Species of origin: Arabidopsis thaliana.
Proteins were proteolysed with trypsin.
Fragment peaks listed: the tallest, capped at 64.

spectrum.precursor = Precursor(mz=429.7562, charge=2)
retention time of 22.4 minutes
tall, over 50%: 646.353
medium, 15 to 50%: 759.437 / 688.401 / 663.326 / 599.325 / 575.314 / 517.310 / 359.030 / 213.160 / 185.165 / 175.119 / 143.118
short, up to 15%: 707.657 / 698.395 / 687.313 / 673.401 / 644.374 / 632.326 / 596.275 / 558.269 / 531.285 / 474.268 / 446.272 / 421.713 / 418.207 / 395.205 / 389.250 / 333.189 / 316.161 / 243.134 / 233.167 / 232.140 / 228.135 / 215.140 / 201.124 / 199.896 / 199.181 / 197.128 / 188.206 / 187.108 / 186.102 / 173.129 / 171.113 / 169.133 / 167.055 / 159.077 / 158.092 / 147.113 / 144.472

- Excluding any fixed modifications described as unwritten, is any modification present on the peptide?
  Modifications to report: none.

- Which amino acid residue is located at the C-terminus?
  That is arginine (R).

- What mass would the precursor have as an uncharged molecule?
  The expression (m/z − 1.00728) × 2 evaluates to 857.498 Da.

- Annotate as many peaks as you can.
  175.119 [y1+], 333.189 [y3+], 446.272 [y4+], 517.310 [y5+], 646.353 [y6+], 759.437 [y7+], 213.160 [b2+], 158.092 [y1-NH3+], 316.161 [y3-NH3+], 185.165 [a2+], 159.077 [int(AS)], 215.140 [int(LE-CO)], 243.134 [int(LE)]

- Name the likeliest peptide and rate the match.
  {"VLEAIASR": "secure, 99%"}